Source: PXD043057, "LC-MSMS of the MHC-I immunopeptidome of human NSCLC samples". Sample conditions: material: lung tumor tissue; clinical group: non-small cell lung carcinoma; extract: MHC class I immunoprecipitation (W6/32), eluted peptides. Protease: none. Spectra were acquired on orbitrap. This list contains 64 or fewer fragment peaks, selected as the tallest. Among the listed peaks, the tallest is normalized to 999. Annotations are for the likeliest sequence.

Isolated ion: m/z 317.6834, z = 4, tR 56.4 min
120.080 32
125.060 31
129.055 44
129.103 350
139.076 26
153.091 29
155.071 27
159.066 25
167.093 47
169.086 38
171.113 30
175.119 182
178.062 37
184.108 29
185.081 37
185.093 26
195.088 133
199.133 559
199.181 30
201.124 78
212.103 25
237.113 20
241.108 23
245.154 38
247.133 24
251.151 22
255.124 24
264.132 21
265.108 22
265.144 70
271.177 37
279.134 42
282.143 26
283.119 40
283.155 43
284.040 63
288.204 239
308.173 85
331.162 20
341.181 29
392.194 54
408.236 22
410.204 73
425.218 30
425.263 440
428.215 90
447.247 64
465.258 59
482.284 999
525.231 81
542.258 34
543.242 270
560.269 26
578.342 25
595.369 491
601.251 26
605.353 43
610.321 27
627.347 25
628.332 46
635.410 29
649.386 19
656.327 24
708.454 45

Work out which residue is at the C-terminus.
R (arginine).

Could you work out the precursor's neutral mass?
1266.704 Da [(m/z − 1.00728) × 4].

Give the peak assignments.
175.119 y1, 288.204 y2, 425.263 y3, 482.284 y4, 595.369 y5, 708.454 y6, 560.269 b5, 271.177 y2-NH3, 408.236 y3-NH3, 465.258 y4-NH3, 578.342 y5-NH3, 447.247 y8-NH3++, 212.103 b2-H2O, 341.181 b3-NH3, 428.215 b4-NH3, 542.258 b5-H2O, 543.242 b5-NH3, 656.327 b6-NH3, 167.093 internal GH-CO, 171.113 internal LG, 195.088 internal GH, 251.151 internal HL, 308.173 internal LGH, 331.162 internal KSD

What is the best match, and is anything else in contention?
QTKSDILGHLR (prob. 99%)